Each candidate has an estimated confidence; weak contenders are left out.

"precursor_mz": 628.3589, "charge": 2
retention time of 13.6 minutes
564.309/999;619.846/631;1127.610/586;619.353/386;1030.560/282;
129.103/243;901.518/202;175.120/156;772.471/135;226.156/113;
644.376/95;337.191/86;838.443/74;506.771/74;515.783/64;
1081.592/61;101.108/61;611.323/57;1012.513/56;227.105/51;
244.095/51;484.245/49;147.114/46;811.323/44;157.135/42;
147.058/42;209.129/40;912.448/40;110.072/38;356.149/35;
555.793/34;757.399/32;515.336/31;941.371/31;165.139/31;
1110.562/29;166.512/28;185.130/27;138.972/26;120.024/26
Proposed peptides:
* KPEEKENLLR (confidence 0.99)
Modified residues: none
Intensity explained: 81%
Bonds covered: 7 of 9
Peptide ends: one end was not made by the enzyme
Assignments: {"101.108": "a1", "175.120": "y1", "209.129": "b2-NH3", "226.156": "b2", "227.105": "internal PE", "244.095": "internal EN", "337.191": "b3-H2O", "356.149": "internal PEE", "484.245": "b4", "515.336": "y4", "515.783": "y8(2+)", "555.793": "y9-NH3(2+)", "564.309": "y9(2+)", "619.353": "precursor-H2O(2+)", "619.846": "precursor-NH3(2+)", "644.376": "y5", "772.471": "y6", "901.518": "y7", "1030.560": "y8", "1081.592": "b9", "1127.610": "y9"}

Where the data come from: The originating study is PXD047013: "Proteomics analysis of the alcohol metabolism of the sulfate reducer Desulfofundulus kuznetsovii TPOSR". Taxonomy: Desulfofundulus sp. TPOSR. Sample details: strain: TPOSR (DSM 110707); genome: GCF_011393055.1; material: cells; treatment: lactate (20 mM) as electron donor; time: mid-exponential phase. The peptides come from proteins digested with trypsin. Acquisition: HCD on Orbitrap Exploris 480.